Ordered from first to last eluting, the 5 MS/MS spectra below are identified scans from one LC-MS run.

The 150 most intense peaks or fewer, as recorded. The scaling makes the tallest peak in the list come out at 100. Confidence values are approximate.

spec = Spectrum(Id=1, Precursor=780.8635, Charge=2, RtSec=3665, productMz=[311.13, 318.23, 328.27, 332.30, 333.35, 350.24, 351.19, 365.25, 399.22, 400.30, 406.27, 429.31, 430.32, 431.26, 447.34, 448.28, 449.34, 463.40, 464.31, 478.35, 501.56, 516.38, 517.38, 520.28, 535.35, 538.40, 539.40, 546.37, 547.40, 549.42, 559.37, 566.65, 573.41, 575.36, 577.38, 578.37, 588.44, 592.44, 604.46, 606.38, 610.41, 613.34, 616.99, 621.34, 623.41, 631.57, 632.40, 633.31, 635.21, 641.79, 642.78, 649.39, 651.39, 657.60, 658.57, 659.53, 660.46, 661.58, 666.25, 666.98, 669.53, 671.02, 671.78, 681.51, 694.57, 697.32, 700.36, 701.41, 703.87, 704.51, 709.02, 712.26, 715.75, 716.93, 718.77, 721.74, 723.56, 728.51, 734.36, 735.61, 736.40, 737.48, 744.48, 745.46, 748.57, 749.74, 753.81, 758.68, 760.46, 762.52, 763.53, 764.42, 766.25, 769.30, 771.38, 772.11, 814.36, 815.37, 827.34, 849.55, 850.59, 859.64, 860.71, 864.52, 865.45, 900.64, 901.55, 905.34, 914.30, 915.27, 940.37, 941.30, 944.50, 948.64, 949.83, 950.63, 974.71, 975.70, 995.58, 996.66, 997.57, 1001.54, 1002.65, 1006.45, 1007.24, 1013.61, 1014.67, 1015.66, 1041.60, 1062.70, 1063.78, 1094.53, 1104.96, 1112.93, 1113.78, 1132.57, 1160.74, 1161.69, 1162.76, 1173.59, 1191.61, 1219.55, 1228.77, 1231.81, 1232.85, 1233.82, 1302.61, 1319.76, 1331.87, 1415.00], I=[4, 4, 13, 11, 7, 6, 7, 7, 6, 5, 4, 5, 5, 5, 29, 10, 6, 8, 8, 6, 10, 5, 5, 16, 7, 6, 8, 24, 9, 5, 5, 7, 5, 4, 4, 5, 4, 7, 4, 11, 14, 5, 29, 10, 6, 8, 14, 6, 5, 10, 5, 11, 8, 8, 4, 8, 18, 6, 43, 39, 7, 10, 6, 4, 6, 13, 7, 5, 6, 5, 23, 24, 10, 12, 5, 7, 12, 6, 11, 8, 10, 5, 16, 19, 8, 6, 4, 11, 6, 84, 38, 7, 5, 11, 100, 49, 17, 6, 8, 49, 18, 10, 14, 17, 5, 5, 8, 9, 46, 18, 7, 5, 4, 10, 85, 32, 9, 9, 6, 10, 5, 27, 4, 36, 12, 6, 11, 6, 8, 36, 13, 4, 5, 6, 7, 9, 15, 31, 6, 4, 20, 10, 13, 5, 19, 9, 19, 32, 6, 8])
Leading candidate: DILSMHC[Carbamidomethyl]SANVGEK (prob. 0.90)
PTMs: carbamidomethylation on C7
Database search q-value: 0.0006
Protein: Phosphoenolpyruvate carboxykinase (ATP) (pckA, P54418)
Species: Bacillus subtilis
Observed mass: 1559.712 Da
Ion assignments: 429.31: b4, 501.56: y9^2, 546.37: y5, 547.40: y5+i, 610.41: y11^2, 666.98: y12^2, 697.32: b6, 704.51: y7, 723.56: y13^2, 771.38: parent-H2O^2, 864.52: y8, 865.45: y8+i, 944.50: b8, 1001.54: y9, 1002.65: y9+i, 1132.57: y10, 1219.55: y11, 1228.77: b11

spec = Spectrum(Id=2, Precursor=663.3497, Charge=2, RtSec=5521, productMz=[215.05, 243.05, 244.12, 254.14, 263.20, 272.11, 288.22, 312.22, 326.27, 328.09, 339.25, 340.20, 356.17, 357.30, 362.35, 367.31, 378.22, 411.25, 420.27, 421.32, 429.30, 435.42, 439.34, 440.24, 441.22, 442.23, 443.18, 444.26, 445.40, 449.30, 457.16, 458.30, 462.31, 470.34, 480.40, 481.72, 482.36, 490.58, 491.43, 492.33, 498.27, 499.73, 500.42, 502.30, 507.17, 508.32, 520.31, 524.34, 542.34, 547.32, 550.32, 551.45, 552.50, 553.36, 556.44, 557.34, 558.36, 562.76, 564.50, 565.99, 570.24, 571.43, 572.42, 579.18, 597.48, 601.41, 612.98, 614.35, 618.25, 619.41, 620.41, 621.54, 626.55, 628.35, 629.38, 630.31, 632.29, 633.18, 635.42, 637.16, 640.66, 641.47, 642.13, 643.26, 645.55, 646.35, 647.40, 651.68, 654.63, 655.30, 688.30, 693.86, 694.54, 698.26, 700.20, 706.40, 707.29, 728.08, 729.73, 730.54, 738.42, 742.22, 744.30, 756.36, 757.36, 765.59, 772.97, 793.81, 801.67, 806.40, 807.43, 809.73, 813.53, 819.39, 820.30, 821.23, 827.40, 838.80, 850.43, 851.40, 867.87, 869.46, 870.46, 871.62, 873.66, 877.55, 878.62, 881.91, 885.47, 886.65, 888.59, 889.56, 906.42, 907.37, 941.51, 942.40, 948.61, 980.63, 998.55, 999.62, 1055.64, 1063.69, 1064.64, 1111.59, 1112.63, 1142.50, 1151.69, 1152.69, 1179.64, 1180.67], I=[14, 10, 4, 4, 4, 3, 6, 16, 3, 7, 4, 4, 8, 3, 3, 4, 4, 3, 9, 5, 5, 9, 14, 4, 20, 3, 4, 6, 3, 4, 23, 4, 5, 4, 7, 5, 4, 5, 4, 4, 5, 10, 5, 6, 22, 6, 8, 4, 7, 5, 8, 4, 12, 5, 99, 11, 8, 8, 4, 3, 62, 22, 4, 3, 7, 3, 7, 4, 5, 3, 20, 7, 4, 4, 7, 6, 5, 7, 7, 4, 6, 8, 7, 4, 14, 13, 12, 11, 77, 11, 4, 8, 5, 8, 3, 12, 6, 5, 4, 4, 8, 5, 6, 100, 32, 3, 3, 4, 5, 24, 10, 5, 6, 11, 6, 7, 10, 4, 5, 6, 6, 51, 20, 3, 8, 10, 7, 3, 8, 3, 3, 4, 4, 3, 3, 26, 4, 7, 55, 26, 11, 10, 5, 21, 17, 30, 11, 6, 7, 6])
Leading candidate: TLIELWEEHR (prob. 0.90)
PTMs: none
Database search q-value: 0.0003
Protein: Putative mannose-6-phosphate isomerase YvyI (yvyI, P39841)
Species: Bacillus subtilis
Observed mass: 1324.685 Da
Ion assignments: 215.05: b2, 312.22: y2, 429.30: a4, 435.42: y6^2, 439.34: b4-H2O, 440.24: b4-H2O+i, 441.22: y3, 442.23: y3+i, 457.16: b4, 458.30: b4+i, 499.73: y7^2, 556.44: y8^2, 570.24: y4, 571.43: y4+i, 654.63: parent-H2O^2, 738.42: b6-H2O, 756.36: y5, 757.36: y5+i, 851.40: y6-H2O, 869.46: y6, 870.46: y6+i, 885.47: b7, 886.65: b7+i, 998.55: y7, 999.62: y7+i, 1111.59: y8, 1112.63: y8+i, 1151.69: b9, 1152.69: b9+i

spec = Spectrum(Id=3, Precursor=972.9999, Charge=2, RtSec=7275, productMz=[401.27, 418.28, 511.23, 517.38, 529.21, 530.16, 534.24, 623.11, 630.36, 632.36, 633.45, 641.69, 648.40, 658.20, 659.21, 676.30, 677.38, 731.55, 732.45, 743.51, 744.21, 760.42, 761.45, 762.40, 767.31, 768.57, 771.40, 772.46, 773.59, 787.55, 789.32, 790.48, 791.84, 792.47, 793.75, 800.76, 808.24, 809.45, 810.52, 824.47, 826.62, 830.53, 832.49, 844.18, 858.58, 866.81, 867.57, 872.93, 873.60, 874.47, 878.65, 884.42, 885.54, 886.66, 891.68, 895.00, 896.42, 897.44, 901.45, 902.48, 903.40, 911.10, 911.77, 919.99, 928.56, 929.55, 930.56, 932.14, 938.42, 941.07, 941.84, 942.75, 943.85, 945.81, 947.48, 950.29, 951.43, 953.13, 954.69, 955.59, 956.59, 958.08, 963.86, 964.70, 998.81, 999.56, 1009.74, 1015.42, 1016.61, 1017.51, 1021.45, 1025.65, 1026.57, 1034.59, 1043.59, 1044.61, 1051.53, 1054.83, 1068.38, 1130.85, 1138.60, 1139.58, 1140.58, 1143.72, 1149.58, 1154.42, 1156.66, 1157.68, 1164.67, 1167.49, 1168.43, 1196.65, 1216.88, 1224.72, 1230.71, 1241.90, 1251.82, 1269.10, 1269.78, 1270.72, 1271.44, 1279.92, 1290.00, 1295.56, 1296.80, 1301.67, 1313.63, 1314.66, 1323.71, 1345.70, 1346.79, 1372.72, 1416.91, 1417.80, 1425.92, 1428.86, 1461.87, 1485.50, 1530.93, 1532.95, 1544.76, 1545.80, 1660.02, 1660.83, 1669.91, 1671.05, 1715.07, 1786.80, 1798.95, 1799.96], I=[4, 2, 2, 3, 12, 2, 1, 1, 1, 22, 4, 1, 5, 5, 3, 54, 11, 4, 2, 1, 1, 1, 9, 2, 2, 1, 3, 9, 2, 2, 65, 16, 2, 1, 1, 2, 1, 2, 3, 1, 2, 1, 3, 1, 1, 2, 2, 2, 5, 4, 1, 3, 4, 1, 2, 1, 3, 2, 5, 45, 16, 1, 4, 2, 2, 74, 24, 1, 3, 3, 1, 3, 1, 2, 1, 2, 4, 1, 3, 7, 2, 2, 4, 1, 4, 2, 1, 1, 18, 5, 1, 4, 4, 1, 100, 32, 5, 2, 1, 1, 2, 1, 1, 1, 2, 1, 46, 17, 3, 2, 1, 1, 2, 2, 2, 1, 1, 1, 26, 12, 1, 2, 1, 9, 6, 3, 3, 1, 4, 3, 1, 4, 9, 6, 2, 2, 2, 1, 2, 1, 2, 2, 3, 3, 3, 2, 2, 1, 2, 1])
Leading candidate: [Gln->pyro-Glu]-QC[Carbamidomethyl]KEFLLKWLSEQPR (prob. 0.85); or none of these (prob. 0.15)
PTMs: cyclisation to pyroglutamate on the N-terminus and carbamidomethylation on C2
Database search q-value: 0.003
Observed mass: 1943.985 Da
Ion assignments: 529.21: b4 or y4, 648.40: a5, 658.20: b5-H2O, 676.30: b5, 677.38: b5+i, 761.45: a6, 771.40: b6-H2O, 772.46: b6-NH3, 773.59: b6-NH3+i, 789.32: b6, 790.48: b6+i, 884.42: b7-H2O, 885.54: b7-NH3, 886.66: b7-NH3+i, 902.48: b7, 903.40: b7+i, 1025.65: y8-H2O, 1043.59: y8, 1044.61: y8+i, 1156.66: y9, 1157.68: y9+i, 1269.78: y10, 1270.72: y10+i, 1416.91: y11, 1417.80: y11+i

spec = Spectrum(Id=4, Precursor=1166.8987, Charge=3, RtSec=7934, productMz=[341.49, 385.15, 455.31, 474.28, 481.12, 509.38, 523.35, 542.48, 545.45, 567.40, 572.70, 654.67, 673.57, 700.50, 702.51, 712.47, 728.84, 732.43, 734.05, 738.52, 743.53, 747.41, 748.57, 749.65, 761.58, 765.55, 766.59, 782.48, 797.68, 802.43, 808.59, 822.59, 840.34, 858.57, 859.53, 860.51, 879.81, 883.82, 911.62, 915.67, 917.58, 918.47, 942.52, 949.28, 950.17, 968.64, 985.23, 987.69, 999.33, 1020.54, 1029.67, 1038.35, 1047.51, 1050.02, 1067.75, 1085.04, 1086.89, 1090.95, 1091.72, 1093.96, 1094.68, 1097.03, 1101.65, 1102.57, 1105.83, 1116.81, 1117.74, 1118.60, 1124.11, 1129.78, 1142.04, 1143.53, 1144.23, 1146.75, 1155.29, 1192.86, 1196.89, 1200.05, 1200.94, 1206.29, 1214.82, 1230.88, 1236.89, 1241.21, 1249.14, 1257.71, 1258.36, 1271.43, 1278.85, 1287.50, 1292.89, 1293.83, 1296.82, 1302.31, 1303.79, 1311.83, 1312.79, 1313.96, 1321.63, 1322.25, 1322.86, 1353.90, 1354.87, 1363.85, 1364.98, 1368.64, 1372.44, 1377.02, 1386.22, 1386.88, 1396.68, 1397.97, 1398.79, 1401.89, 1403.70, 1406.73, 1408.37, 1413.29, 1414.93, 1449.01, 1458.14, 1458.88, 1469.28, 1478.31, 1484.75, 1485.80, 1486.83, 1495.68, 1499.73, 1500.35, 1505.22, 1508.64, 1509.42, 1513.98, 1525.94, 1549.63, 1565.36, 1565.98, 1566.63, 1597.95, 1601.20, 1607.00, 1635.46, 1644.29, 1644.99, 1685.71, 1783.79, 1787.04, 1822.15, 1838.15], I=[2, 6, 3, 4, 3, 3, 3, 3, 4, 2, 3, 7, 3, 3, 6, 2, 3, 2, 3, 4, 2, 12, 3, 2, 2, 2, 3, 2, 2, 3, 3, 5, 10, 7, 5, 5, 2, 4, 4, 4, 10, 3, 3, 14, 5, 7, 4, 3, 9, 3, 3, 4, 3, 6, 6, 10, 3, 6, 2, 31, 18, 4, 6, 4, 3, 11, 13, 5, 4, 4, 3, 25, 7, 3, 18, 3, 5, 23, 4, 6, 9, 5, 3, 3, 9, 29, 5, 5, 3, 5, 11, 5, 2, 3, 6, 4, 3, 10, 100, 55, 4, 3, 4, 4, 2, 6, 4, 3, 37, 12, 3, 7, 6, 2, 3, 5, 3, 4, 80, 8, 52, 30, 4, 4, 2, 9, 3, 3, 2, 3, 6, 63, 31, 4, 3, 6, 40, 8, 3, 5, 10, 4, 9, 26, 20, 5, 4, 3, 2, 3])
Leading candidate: IVSALTSGEGADLVC[Carbamidomethyl]EMSGHPSAIAQGLAMAANGGR (prob. 0.90)
PTMs: carbamidomethylation on C15
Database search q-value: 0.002
Protein: L-threonine 3-dehydrogenase (tdh, O31776)
Species: Bacillus subtilis
Observed mass: 3497.674 Da
Ion assignments: 474.28: y5, 545.45: y6, 747.41: y8, 748.57: y8+i, 840.34: y18^2, 858.57: b9, 915.67: b10, 917.58: y10, 918.47: y10+i, 949.28: y20^2, 999.33: b20-H2O^2, 1093.96: y22^2, 1101.65: b12, 1102.57: b12+i, 1116.81: y12, 1143.53: y23^2, 1200.05: y24^2, 1214.82: b13, 1292.89: y26^2, 1313.96: b14, 1458.14: y30^2, 1508.64: y31^2

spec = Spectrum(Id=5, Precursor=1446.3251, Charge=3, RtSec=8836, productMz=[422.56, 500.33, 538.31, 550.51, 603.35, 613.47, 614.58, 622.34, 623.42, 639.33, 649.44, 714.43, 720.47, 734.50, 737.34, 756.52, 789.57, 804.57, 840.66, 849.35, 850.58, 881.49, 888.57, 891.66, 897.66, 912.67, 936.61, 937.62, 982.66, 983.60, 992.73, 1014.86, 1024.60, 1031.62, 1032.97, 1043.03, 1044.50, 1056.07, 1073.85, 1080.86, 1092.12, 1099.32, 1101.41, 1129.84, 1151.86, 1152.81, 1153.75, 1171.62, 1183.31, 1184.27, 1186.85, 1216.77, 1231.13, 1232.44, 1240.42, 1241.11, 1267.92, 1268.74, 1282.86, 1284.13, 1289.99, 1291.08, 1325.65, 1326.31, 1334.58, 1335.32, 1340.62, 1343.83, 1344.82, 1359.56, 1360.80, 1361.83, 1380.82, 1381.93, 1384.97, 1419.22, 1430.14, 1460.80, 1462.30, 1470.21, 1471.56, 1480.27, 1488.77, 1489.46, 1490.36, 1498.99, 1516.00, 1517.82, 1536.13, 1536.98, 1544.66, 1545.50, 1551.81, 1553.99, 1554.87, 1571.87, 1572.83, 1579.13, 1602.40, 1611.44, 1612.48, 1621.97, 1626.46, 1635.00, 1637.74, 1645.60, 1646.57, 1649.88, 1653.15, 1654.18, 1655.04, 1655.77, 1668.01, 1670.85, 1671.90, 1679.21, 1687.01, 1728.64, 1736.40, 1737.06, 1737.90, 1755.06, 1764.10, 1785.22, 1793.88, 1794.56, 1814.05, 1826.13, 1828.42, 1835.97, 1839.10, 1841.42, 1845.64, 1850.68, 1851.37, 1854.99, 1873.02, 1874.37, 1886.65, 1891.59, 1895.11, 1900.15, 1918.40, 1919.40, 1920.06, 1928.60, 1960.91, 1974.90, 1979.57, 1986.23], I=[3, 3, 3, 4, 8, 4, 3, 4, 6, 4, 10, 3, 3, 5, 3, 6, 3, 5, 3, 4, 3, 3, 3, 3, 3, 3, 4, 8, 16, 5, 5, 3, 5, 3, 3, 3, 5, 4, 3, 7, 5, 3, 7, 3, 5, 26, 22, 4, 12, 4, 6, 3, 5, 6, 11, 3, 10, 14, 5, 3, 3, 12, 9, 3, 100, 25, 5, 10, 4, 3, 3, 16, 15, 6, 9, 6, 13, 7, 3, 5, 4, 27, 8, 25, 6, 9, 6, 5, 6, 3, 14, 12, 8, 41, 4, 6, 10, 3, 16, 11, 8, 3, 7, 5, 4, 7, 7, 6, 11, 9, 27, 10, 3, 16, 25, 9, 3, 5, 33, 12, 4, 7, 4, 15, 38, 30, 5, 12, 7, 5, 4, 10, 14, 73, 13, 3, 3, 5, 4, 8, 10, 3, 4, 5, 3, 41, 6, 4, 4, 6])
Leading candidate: TSMYGVLDYSDEPLVSTDYNTNPHSAVIDGLTTMVMEDR (prob. 0.90)
PTMs: none
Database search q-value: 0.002
Protein: Glyceraldehyde-3-phosphate dehydrogenase 2 (gapB, O34425)
Species: Bacillus subtilis
Observed mass: 4335.953 Da
Ion assignments: 550.51: y4, 639.33: b6, 649.44: y5, 881.49: y7, 982.66: y8, 983.60: y8+i, 1152.81: y10, 1153.75: y10+i, 1240.42: y22^2, 1267.92: y11, 1291.08: y23^2, 1334.58: y24^2, 1343.83: b12-H2O, 1344.82: b12-H2O+i, 1361.83: b12, 1380.82: y12, 1381.93: y12+i, 1544.66: y28-H2O^2, 1571.87: b14, 1670.85: b15, 1986.23: y18

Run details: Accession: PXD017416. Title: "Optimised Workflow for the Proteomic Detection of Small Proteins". Origin (species): Bacillus subtilis subsp. subtilis str. 168. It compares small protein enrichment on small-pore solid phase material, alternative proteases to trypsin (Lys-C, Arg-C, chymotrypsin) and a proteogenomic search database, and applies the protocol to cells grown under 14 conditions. The sample: strain: 168 trp+; material: cells; extract: trypsin digest; method: LTQ Orbitrap Elite, CID. Protease used: trypsin. Fragmentation was done with CID. Fragment tolerance: 0.5 m/z.